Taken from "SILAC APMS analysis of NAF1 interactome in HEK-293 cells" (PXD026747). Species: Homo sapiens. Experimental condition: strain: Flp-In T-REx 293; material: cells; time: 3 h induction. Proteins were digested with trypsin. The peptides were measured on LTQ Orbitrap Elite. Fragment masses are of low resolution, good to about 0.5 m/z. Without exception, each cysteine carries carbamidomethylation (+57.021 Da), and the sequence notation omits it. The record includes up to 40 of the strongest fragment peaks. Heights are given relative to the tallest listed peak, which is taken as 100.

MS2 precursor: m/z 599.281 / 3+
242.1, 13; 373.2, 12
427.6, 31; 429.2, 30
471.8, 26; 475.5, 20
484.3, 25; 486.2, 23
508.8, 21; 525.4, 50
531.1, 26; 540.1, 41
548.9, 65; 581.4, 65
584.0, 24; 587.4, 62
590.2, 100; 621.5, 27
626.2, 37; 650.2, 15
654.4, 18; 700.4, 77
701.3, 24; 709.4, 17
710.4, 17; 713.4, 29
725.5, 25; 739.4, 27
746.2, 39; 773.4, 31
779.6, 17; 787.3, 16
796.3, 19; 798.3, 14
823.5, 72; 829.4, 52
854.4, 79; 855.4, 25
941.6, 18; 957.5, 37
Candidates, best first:
* SHDDGNIDLESDSFLK(+4) (prob. 90%)
Molecular formula: C75H110[2H]4N20O31; Calculated mass: 1794.8210 Da; Stretches of unproven order: S1-N6, S11-D12, S13-L15
Peak labels: 854.4 b_8 or y_15++, 700.4 y_6, 823.5 b_15++, 548.9 b_10++, 829.4 y_7, 626.2 b_6, 427.6 b_8++, 739.4 b_7, 471.8 y_8++, 484.3 b_9++, 701.3 y_6 isotope, 650.2 b_12++